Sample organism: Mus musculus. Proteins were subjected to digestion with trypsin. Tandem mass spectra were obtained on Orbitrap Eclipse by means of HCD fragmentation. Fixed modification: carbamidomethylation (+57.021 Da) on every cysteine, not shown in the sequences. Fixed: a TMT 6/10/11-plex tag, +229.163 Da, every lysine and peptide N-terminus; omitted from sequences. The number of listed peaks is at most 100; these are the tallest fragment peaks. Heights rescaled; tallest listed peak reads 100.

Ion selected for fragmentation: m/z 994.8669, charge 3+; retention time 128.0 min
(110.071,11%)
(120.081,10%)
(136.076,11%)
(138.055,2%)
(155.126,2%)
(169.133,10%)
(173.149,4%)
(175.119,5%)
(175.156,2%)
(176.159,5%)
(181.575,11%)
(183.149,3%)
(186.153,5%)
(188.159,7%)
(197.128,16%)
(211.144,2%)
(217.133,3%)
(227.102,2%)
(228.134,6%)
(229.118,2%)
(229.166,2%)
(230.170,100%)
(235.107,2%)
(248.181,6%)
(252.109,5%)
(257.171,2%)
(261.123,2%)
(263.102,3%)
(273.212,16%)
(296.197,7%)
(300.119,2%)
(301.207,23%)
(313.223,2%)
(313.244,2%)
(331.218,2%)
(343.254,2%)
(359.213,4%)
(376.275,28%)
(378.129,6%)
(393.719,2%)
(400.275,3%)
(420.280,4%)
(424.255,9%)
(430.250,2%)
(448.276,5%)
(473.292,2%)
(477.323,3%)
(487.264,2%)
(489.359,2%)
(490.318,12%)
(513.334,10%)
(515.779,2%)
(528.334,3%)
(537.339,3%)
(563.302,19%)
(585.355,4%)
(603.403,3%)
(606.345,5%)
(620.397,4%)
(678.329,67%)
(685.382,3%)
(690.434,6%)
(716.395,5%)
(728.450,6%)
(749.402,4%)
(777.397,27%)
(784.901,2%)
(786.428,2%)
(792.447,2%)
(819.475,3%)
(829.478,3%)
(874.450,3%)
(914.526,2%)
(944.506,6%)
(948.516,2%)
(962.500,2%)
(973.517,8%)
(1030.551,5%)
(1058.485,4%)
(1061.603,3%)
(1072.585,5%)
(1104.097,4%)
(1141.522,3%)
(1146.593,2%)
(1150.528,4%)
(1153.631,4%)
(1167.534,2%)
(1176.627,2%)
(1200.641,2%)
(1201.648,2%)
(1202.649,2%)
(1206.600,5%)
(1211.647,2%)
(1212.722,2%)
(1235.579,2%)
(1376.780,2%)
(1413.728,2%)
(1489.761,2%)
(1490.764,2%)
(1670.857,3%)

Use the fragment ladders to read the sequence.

The precursor m/z of 994.8669 at charge 3+ translates to a neutral mass of 2981.579 Da.

Beginning at water plus a proton (19.018), read the y ions from the C-terminus:
y1 376.275: +357.257 = K(+229.16)
y2 490.318: +114.043 = N
y3 603.403: +113.085 = L/I
y4 690.434: +87.031 = S
y5 819.475: +129.041 = E
y6 948.516: +129.041 = E
y7 1061.603: +113.087 = L/I
y8 1176.627: +115.024 = D
Mass difference, last y ion to MH+: 1805.96 = a gap of unknown composition

Here is the b series, read from the N-terminus and starting from a proton (1.007):
b1 301.207: +300.200 = A with the terminal +229.16
b2 448.276: +147.069 = F
b3 563.302: +115.026 = D
b4 678.329: +115.027 = D
b5 777.397: +99.068 = V
b6 874.450: +97.053 = P
b7 973.517: +99.067 = V
b8 1072.585: +99.068 = V
b9 1200.641: +128.056 = Q

b 1200.641 plus y 1176.627 differs from the neutral mass plus two protons by 606.33 = a gap of unknown composition

Result: AFDDVPVVQ[606.33]DLEESLNK, incomplete where a mass is shown. L is written for L/I.

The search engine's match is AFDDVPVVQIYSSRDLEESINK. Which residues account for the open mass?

- IYSSR: calculated 606.313, observed 606.33
Total: 2981.575 Da calculated, 2981.579 Da from the precursor.

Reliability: almost certain, 99%
Fragment matches: 376.28 y1; 490.32 y2; 603.40 y3; 690.43 y4; 819.48 y5; 948.52 y6; 1061.60 y7; 1176.63 y8; 301.21 b1; 448.28 b2; 563.30 b3; 678.33 b4; 777.40 b5; 874.45 b6; 973.52 b7; 1072.59 b8; 1200.64 b9; 473.29 y2-NH3; 1489.76 y11-NH3; 1201.65 y19-H2O^2; 273.21 a1; 420.28 a2; 749.40 a5; 169.13 internal VP-CO; 197.13 internal VP; 228.13 internal VQ; 229.12 internal DL; 235.11 internal FD-CO; 263.10 internal FD; 296.20 internal VPV; 378.13 internal FDD; 424.26 internal PVVQ; 537.34 internal PVVQI; 120.08 imm F; 136.08 imm Y; 230.17 cleaved tag; 1490.76 y11-NH3 isotope